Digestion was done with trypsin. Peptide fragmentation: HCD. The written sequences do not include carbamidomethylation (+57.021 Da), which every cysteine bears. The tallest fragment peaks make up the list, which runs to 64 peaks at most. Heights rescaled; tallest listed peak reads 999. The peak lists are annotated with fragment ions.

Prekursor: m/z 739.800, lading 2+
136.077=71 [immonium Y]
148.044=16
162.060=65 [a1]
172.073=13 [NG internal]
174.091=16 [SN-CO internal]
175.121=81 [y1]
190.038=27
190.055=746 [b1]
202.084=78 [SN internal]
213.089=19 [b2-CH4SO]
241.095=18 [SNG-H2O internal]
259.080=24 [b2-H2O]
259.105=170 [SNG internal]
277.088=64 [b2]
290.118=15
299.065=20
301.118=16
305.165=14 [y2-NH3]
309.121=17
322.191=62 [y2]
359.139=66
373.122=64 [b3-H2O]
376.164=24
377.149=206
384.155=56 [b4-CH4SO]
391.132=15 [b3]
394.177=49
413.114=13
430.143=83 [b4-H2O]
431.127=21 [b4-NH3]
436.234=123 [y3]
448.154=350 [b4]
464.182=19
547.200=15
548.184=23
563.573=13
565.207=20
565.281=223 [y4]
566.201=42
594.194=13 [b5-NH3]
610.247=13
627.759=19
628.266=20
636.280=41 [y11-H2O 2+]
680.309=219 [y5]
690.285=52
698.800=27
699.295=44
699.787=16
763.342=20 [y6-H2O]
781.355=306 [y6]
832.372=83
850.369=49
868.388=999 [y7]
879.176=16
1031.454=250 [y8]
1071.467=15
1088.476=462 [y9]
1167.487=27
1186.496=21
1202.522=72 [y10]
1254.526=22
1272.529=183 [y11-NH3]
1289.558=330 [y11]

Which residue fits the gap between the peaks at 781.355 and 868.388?
The spacing comes out at 87.033. That corresponds to serine (S), residue mass 87.032.

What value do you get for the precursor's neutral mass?
Applying (m/z − 1.00728) × 2 yields 1477.585 Da.

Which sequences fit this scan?
(+42.01)-M(+15.99)SNGYSTDENFR
Assignment confidence: high, 99%
Other possibilities: none

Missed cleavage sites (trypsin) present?
No missed cleavages.

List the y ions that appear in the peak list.
y1, y2, y3, y4, y5, y6, y7, y8, y9, y10 and y11.

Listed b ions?
b1, b2, b3 and b4.